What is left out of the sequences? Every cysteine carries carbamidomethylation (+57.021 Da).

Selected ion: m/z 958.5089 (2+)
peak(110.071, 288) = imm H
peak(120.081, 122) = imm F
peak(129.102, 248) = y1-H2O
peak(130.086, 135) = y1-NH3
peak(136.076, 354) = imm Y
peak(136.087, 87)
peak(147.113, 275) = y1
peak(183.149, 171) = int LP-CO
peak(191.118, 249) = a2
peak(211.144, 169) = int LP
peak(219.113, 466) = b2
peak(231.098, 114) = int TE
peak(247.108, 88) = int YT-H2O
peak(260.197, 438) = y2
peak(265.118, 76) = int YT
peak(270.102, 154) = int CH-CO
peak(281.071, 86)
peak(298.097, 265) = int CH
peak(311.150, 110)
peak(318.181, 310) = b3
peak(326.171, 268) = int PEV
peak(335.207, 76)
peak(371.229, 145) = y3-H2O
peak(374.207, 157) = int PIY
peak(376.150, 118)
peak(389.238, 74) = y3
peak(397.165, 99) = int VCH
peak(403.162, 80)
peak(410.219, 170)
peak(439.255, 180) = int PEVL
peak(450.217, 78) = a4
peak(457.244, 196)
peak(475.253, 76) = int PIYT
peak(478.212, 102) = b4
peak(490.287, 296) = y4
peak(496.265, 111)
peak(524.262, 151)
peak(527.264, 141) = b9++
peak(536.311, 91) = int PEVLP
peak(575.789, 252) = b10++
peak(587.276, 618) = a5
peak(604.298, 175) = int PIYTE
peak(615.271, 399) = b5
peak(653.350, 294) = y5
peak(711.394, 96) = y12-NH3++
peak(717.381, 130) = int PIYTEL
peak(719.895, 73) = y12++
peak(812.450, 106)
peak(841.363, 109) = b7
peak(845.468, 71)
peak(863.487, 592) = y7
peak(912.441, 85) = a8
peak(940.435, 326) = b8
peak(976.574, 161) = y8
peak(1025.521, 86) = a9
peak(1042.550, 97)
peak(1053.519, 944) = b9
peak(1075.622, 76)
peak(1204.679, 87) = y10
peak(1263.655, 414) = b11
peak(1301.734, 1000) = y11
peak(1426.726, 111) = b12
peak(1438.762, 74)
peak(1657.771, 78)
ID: AFVCHPEVLPIYTELK
Posterior probability: 90%
Molecular formula: C90H138N20O24S | Error: +6.2 ppm | Residues the ladder does not order: A1-F2

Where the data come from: Organism of origin: Homo sapiens. Conditions of this sample: clinical group: histologically normal; time: adult; material: retina; extract: basic reversed-phase peptide fractionation; method: basic reversed-phase fractionation, LTQ Orbitrap Elite; fraction: 20. Fragmentation | HCD.